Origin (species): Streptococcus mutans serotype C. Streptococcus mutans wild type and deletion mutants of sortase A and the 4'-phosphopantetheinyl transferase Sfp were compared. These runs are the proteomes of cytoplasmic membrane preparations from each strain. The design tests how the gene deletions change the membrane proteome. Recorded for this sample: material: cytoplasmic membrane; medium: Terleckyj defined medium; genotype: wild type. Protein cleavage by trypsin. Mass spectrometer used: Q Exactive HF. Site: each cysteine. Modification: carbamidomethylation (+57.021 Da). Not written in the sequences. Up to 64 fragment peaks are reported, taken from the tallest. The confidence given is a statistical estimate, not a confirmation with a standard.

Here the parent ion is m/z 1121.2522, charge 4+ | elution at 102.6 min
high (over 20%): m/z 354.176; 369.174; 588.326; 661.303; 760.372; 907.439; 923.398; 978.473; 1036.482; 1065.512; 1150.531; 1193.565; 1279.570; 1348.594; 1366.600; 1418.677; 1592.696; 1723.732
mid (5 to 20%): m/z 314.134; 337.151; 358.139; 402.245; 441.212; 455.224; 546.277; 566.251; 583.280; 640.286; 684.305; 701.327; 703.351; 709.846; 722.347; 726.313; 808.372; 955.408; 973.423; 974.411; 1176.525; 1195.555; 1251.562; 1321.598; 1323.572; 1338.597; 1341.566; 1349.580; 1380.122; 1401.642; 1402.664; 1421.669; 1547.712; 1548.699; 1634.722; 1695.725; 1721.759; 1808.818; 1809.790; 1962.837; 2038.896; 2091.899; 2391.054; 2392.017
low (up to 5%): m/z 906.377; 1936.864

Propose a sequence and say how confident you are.
RQNFDFDLNESPEMPAAEPQQTQSSSEPQQSAFGDWNLR, very high

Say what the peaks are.
int(ESP) = 314.13, int(PQQ) = 354.18, int(PEM) = 358.14, int(PAAE) = 369.17, y3 = 402.25, int(PQQT) = 455.22, b4 = 546.28, int(PQQTQ) = 583.28, y4 = 588.33, b10 2+ = 640.29, b5 = 661.30, y12-NH3 2+ = 701.33, y5 = 703.35, y12 2+ = 709.85, y6 = 760.37, b6 = 808.37, b7-NH3 = 906.38, y7 = 907.44, b7 = 923.40, b17-NH3 2+ = 973.42, y8 = 978.47, b8 = 1036.48, y9 = 1065.51, b9 = 1150.53, y10 = 1193.57, y22-H2O 2+ = 1251.56, b10 = 1279.57, a11 = 1338.60, b11-H2O = 1348.59, b11-NH3 = 1349.58, b11 = 1366.60, y25 2+ = 1380.12, y12-NH3 = 1401.64, y12 = 1418.68, y13 = 1547.71, b13 = 1592.70, b14 = 1723.73, y16 = 1808.82, y17 = 1936.86, b17 = 1962.84, b18 = 2091.90

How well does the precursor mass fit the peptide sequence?
The mass error is -2.1 ppm, as the calculated m/z is 1121.2545.

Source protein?
Cell division protein FtsZ (ftsZ, Q8DVD9), residues 356 to 394.

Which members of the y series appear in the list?
y3, y4, y5, y6, y7, y8, y9, y10, y12, y13, y16, y17 and y25.

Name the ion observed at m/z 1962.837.
That's b17 at m/z 1962.837, in other words the first 17 residues (RQNFDFDLNESPEMPAA), charge 1+.